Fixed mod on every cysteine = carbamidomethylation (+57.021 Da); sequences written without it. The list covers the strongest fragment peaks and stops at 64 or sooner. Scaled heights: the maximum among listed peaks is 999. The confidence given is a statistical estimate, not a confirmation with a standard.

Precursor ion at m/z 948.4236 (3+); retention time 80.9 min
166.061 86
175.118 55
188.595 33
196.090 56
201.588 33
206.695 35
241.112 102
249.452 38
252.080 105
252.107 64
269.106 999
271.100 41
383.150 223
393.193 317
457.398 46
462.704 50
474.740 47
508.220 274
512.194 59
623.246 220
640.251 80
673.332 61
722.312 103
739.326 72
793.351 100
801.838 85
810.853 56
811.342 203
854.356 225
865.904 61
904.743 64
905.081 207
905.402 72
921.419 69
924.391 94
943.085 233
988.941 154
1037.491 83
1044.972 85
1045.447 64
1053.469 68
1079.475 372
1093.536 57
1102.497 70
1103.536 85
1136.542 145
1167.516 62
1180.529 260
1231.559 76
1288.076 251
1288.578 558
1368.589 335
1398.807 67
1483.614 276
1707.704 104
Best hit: MHNEQVQGLVSHDGMTGTQAVDDMSR [99%]
PTMs: none
Formula: C113H183N37O43S3
Theoretical neutral mass: 2842.2433 Da
Precursor mass error: +2.0 ppm
Bond coverage: 22 of 25
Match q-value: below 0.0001
Protein match: NADH-quinone oxidoreductase subunit B (nuoB, Q6MIR4)
Residues: 1-26
Neutral mass: 2842.249 Da
Residues whose order the peaks leave open: G14-M15, G17-T18, M24-S25
Fragment assignments: y1 175.118; a2 241.112; HN internal 252.107; b2 269.106; b3 383.150; y3 393.193; b8^2 462.704; y4 508.220; b4 512.194; y5 623.246; b5 640.251; y6 722.312; b6 739.326; y7 793.351; y15-H2O^2 801.838; y15^2 810.853; y16^2 854.356; y25^3 904.743; y8 921.419; b8 924.391; y19^2 988.941; b9 1037.491; y10 1079.475; y21^2 1102.497; b10 1136.542; y11 1180.529; y24^2 1288.076; y24^2 M+1 1288.578; y13 1368.589; y14 1483.614; y16 1707.704

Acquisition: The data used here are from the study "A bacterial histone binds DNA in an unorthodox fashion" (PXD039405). Experimental condition: organism: Bdellovibrio bacteriovorus; material: cells; extract: whole cell extract; method: Q Exactive, HCD, 120 min gradient. The enzyme used for digestion was trypsin. Peptide fragmentation: HCD.